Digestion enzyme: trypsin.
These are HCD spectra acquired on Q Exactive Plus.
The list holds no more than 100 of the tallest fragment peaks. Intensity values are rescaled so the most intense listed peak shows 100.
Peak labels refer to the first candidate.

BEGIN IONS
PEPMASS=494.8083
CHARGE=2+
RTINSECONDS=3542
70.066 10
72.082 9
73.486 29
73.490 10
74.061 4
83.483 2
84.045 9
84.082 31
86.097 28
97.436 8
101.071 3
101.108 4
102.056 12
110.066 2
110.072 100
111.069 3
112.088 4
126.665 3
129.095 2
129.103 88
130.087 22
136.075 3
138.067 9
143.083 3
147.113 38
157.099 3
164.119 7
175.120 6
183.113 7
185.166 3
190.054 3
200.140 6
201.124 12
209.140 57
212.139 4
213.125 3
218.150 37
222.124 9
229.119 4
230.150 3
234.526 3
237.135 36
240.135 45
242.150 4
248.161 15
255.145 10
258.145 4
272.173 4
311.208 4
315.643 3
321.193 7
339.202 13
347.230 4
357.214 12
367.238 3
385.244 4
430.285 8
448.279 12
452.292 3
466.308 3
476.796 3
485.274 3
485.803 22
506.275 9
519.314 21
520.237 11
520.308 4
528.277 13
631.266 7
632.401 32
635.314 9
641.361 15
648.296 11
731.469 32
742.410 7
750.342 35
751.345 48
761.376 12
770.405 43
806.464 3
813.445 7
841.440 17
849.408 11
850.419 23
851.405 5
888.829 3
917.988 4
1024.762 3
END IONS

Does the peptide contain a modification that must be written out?
No reportable modification.

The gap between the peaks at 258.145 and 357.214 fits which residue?
Measured gap 99.069 versus residue mass 99.068: a match to valine (V).

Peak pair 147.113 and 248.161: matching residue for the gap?
The peaks are 101.048 apart, matching threonine (T) with residue mass 101.048.

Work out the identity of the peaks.
72.082 = imm V | 74.061 = imm T | 84.045 = imm E-H2O | 84.082 = imm K-NH3 | 86.097 = imm L/I | 101.108 = imm K | 102.056 = a1 | 129.103 = y1-H2O | 130.087 = y1-NH3 | 147.113 = y1 | 230.150 = a2 | 240.135 = b2-H2O | 248.161 = y2 | 258.145 = b2 | 339.202 = b3-H2O | 347.230 = y3 | 357.214 = b3 | 385.244 = internal VLAT | 430.285 = y8++ | 448.279 = y4 | 452.292 = b4-H2O | 485.803 = precursor-H2O++ | 519.314 = y5 | 632.401 = y6 | 731.469 = y7

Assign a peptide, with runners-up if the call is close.
EKVLATVTK (confident, 99%)
Likely also present: HVDEFSPR/2 at m/z 493.74, with 175.120 = y1 | 237.135 = b2 | 272.173 = y2 | 506.275 = y4 | 635.314 = y5 | 750.342 = y6 | 849.408 = y7